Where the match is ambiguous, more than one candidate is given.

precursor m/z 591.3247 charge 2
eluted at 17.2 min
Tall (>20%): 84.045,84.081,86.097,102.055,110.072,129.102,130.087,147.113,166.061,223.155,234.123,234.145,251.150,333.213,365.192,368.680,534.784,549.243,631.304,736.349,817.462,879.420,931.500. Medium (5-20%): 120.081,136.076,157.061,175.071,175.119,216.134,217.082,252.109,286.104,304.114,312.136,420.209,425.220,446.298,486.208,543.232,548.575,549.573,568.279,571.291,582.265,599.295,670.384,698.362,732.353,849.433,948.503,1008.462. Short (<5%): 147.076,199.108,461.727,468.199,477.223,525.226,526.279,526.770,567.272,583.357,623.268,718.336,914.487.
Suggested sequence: IHNFSHLVSK, 99%
PTMs: none
Chemical formula: C54H84N16O14
Theoretical neutral mass: 1180.6353 Da
Precursor mass error: -0.4 ppm
Intensity explained: 64%
Cleavages seen: 9 of 9
Source protein: Large subunit GTPase 1 homolog (LSG1, Q9H089)
Residues: 357-366
Protein's organism: Homo sapiens
Neutral mass: 1180.635 Da
Order not shown by the fragments: none
Assigned peaks:
y1	147.11
y2	234.15
y3	333.21
y4	446.30
y5	583.36
y6	670.38
y7	817.46
y8	931.50
y9 2+	534.78
b2	251.15
b3	365.19
b5	599.30
b6	736.35
b6 2+	368.68
b7	849.43
b7 2+	425.22
b8	948.50
y1-H2O	129.10
y1-NH3	130.09
y2-H2O	216.13
b5-NH3	582.27
b6-H2O	718.34
a2	223.16
int(HN)	252.11
int(HNFS)	486.21
imm K-NH3	84.08
imm L/I	86.10
imm H	110.07
imm F	120.08

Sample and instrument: Sample species: Homo sapiens. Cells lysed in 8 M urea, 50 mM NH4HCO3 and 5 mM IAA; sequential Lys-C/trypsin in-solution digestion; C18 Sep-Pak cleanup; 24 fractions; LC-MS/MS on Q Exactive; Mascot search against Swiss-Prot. Recorded for this sample: run type: fraction series; strain: Hep3B; material: cells; health: hepatocellular carcinoma; method: Q Exactive, data-dependent LC-MS/MS; fraction: fraction 13. Precursor fragmentation: HCD.